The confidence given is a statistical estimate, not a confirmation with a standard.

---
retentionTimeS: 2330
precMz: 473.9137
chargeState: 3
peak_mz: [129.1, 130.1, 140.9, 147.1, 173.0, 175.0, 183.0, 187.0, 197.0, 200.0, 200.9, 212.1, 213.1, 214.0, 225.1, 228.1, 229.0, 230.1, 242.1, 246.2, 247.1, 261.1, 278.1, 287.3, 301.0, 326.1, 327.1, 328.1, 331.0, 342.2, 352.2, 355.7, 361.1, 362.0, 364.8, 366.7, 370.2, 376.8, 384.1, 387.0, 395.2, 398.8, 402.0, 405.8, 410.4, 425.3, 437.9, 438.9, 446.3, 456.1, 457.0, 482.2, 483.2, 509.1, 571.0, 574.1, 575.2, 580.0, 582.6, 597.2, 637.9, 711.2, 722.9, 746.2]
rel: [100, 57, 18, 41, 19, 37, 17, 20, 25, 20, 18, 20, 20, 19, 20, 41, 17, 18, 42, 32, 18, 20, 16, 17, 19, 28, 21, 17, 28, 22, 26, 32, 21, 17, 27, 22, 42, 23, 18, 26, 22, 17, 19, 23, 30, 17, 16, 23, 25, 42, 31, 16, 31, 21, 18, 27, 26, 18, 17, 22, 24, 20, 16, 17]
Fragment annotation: y1 +K at 147.1 | y3 +TM[Oxidation] at 395.2 | y4 +N at 509.1 | y6²⁺ +AE at 355.7 | b2 +KI at 242.1 | b3 +Q at 370.2 | b4 +I at 483.2 | b5 +N at 597.2 | b8²⁺ +NAE at 456.1 | y1-H2O at 129.1 | b2-NH3 at 225.1 | b3-H2O at 352.2 | a3 at 342.2
Putative IDs:
- KIQINNAENTM[Oxidation]K - secure, 99%
Monoisotopic mass: 1418.7188 Da | Mass error: +0.4 ppm | Cleavages seen: 8 of 11 | Source protein: Laminin subunit alpha-4 (LAMA4, Q16363) | Protein's organism: Homo sapiens | Observed mass: 1418.719 Da

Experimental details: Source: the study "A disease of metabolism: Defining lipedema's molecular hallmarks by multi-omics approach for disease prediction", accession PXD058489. Derived from Homo sapiens. Sample details: run type: fraction series; material: subcutaneous adipose tissue; fraction: gel slice 1. Protein digestion was performed with trypsin. Data acquired on Orbitrap Fusion Lumos. Fragment m/z values are accurate only to about 0.5.